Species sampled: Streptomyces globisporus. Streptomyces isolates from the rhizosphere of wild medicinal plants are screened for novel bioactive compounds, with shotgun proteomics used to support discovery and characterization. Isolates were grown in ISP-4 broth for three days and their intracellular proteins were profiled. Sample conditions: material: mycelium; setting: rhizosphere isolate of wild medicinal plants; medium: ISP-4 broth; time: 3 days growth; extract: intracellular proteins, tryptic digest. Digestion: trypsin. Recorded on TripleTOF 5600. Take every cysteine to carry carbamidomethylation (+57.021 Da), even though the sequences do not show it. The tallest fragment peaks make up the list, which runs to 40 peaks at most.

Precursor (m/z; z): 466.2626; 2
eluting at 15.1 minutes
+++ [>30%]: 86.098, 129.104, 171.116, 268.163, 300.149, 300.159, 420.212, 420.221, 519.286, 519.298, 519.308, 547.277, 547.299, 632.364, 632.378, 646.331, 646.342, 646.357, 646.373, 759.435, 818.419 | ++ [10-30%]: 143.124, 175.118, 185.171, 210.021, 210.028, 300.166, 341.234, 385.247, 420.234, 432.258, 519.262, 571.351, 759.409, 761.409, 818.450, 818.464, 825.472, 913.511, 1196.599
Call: LGEIVSSAR
Confidence: 99%
Could also be: n/a
Modified residues: none | Calculated monoisotopic mass: 930.5134 Da | Matched intensity: 29% | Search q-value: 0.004 | Measured neutral mass: 930.511 Da | Residues whose order the peaks leave open: S6-A8
Ion assignments:
L/I immonium	86.098
y5	519.286
y4	420.221
b3	300.159
b2	171.116
y6	632.378
y7	761.409
y1	175.118
y8	818.450